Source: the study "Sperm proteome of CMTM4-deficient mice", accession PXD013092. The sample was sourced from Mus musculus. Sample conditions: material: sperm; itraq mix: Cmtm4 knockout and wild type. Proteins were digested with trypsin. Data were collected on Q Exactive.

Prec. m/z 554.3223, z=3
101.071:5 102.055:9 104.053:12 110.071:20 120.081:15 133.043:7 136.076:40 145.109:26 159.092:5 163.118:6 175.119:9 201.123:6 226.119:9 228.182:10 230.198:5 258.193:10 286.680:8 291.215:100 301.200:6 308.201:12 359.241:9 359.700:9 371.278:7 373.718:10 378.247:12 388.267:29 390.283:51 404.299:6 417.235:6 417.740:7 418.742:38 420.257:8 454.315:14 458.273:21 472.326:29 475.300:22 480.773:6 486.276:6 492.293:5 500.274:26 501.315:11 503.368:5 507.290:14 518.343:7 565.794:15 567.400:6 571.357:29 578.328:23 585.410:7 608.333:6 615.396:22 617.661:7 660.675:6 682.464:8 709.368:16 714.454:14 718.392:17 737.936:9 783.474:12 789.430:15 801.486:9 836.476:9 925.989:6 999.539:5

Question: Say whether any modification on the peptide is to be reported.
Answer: Yes, the peptide is modified: an iTRAQ 4-plex tag on the N-terminus and an iTRAQ 4-plex tag on K12.

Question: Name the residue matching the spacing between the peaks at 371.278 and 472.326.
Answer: The residue mass of threonine (T) is 101.048, which matches the gap of 101.048.

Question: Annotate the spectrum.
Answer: y1 291.215 | y2 390.283 | y3 518.343 | y4 615.396 | y4^2+ 308.201 | b1 258.193 | b2 371.278 | b3 472.326 | b4 585.410 | b5 714.454 | b6 801.486 | y3-NH3 501.315 | b3-H2O 454.315 | b4-H2O 567.400 | b6-H2O 783.474 | a1 230.198 | Q immonium 101.071 | E immonium 102.055 | M immonium 104.053 | tag ion 145.109

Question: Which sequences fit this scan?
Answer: (+144.10)-ILTLESMNPQVK(+144.10) 99%

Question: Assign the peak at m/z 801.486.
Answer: You are looking at b6 at m/z 801.486, which corresponds to the first 6 residues (ILTLES), charge 1+.

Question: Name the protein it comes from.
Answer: Alanine aminotransferase 2 (Gpt2, Q8BGT5), residues 47 to 58.